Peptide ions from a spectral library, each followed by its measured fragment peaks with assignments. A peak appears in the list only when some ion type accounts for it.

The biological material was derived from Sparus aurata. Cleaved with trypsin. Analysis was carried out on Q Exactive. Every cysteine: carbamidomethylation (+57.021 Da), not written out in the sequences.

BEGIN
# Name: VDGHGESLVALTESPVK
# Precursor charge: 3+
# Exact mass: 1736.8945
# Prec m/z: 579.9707
Peak,M/Z,INTENSITY [%],ion
1,129.102,33,y1-H2O
2,130.086,22,y1-NH3
3,147.112,35,y1
4,343.233,69,y3
5,409.183,24,b4
6,430.266,68,y4
7,541.298,25,y5-H2O
8,559.308,27,y5
9,595.246,26,b6
10,660.355,100,y6
11,664.268,36,b7-H2O
12,773.435,37,y7
13,795.360,83,b8
14,844.481,59,y8
15,894.428,32,b9
16,965.464,40,b10
END
Certainty: firm

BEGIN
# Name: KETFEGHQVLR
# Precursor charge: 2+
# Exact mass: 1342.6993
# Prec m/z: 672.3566
Peak,M/Z,INTENSITY [%],ion
1,101.108,27,a1
2,120.081,16,imm F
3,175.119,65,y1
4,240.134,55,b2-H2O
5,241.118,14,b2-NH3
6,258.144,25,b2
7,288.202,21,y2
8,387.269,13,y3
9,506.260,13,b4
10,515.330,26,y4
11,543.785,42,y9²⁺
12,599.302,14,y10-H2O²⁺
13,635.304,18,b5
14,652.386,30,y5
15,663.842,30,precursor-NH3²⁺
16,709.408,100,y6
17,829.376,13,b7
18,838.449,63,y7
19,985.514,40,y8
20,1086.567,87,y9
21,1215.603,39,y10
END
Certainty: firm

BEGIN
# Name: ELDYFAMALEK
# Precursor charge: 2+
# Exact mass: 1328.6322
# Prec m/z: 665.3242
Peak,M/Z,INTENSITY [%],ion
1,102.055,11,a1
2,120.081,55,imm F
3,129.102,12,y1-H2O
4,130.086,12,y1-NH3
5,136.075,100,imm Y
6,147.112,13,y1
7,203.085,8,AM internal
8,215.138,60,a2
9,225.123,31,b2-H2O
10,229.117,8,LD internal
11,251.102,19,DY-CO internal
12,258.144,16,y2-H2O
13,274.121,14,AMA internal
14,276.155,18,y2
15,279.097,13,DY internal
16,340.149,24,b3-H2O
17,358.160,11,b3
18,389.238,22,y3
19,421.188,8,FAMA internal
20,426.163,8,DYF internal
21,460.276,17,y4
22,503.212,8,b4-H2O
23,591.315,19,y5
24,662.351,42,y6
25,809.420,37,y7
26,1087.506,11,y9
END
Certainty: firm

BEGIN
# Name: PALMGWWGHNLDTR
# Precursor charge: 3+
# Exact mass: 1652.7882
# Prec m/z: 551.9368
Peak,M/Z,INTENSITY [%],ion
1,141.102,38,a2
2,159.092,56,imm W
3,169.097,56,b2
4,175.119,38,y1
5,276.166,100,y2
6,378.193,13,y6²⁺
7,480.222,11,HNLD internal
8,618.320,18,y5
9,755.377,17,y6
10,812.400,60,y7
11,998.479,28,y8
END
Certainty: firm

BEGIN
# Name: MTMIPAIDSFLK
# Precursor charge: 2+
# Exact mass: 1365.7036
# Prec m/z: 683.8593
Peak,M/Z,INTENSITY [%],ion
1,104.053,56,imm M
2,120.081,14,imm F
3,147.113,10,y1
4,169.097,14,PA internal
5,205.100,22,a2
6,215.085,77,b2-H2O
7,233.095,27,b2
8,346.125,56,b3-H2O
9,364.134,16,b3
10,397.207,15,PAID internal
11,494.296,18,y4
12,609.325,18,y5
13,631.309,10,PAIDSF internal
14,722.408,10,y6
15,890.497,100,y8
16,1003.581,15,y9
END
Certainty: firm